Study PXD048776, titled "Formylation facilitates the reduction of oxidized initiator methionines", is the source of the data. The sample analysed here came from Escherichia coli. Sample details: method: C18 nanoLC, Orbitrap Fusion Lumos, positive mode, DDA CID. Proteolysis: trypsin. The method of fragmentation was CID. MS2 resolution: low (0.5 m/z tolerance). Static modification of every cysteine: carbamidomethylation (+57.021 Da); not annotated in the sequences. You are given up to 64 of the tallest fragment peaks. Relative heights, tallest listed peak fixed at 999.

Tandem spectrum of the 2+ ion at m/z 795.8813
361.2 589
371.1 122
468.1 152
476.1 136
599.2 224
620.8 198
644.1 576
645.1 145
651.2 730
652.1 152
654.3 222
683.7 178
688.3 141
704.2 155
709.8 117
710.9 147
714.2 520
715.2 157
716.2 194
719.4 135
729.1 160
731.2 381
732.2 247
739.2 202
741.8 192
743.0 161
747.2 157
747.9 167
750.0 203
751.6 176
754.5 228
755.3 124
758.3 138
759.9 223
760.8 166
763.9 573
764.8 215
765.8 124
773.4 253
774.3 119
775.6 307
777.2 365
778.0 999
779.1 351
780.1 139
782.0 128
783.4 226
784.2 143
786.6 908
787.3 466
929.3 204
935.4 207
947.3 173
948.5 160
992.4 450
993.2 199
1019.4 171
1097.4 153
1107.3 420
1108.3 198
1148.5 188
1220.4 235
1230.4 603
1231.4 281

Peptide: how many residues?
Its length is 15 residues.

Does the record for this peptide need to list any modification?
Yes, report oxidation on M9.

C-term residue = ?
Arginine [R].

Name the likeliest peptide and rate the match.
IGLSLDGGM[Oxidation]SPADWR
Posterior probability: 0.99

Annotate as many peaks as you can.
361.2 -> y2; 371.1 -> b4; 468.1 -> y8^2; 476.1 -> y3; 599.2 -> b6; 644.1 -> y5; 645.1 -> y5 iso1; 654.3 -> y12^2; 710.9 -> y13^2; 731.2 -> y6; 739.2 -> y14^2; 786.6 -> precursor-H2O^2; 929.3 -> b10-H2O; 935.4 -> y8; 947.3 -> b10; 992.4 -> y9; 993.2 -> y9 iso1; 1097.4 -> b12-H2O; 1107.3 -> y10; 1108.3 -> y10 iso1; 1220.4 -> y11; 1230.4 -> b13; 1231.4 -> b13 iso1

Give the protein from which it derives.
Putative acyl-CoA thioester hydrolase YbhC (ybhC, P46130), residues 149 to 163.